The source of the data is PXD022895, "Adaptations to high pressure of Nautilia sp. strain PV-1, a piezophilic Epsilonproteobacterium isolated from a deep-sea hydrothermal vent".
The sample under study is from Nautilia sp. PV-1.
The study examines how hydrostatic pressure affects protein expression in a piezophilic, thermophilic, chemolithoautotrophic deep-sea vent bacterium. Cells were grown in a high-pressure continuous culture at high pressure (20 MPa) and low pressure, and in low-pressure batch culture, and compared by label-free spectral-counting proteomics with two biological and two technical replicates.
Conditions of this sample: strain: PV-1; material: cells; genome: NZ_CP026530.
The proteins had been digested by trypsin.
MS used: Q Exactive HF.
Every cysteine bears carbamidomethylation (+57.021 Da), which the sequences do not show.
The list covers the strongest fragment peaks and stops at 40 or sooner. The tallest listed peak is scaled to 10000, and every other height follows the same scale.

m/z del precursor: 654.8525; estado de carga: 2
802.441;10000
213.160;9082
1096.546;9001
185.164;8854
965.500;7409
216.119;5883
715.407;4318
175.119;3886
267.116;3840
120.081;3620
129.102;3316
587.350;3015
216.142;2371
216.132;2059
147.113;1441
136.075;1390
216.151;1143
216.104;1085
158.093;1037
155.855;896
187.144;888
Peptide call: LVMYSGAGIIER [0.99]
Modifications: none; Calculated mass: 1307.6908 Da; Explained intensity: 69%; Backbone bonds with an ion: 6 of 11; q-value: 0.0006; Source protein: Formate dehydrogenase subunit A (NAMH_1307, B9L5R2); Measured neutral mass: 1307.690 Da
Peaks accounted for:
Imm-Y: 136.075
y1-NH3: 158.093
y1: 175.119
a2: 185.164
b2: 213.160
y5: 587.350
y7: 715.407
y8: 802.441
y9: 965.500
y10: 1096.546